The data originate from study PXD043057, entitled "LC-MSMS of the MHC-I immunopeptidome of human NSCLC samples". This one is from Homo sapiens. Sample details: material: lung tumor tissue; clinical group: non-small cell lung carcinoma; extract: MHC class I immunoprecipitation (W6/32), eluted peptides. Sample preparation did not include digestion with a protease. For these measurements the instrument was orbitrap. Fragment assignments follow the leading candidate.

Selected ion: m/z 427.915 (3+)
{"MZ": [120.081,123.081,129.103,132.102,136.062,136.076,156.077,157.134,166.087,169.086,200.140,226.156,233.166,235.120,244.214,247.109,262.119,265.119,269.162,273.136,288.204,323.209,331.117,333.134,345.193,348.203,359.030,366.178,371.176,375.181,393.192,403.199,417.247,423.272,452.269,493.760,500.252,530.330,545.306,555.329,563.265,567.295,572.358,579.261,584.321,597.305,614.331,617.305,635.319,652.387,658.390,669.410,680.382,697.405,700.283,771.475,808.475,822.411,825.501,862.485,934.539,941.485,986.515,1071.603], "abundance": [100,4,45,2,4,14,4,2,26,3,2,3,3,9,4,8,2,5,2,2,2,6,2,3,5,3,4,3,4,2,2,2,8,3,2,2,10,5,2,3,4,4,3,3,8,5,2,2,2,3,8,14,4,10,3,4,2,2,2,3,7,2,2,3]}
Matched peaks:
- y1, 132.10
- imm. Y, 136.08
- y2, 288.20
- b3, 348.20
- y3, 417.25
- y4, 530.33
- y6, 658.39
- y7, 771.48
- y8, 934.54
- y9, 1071.60
Best hit: LPHYLGALERL
How sure: fairly high
Explained intensity: 13%
Bonds covered: 8 of 10
Precursor neutral mass: 1280.723 Da
Stretches of unproven order: L1-P2, G6-A7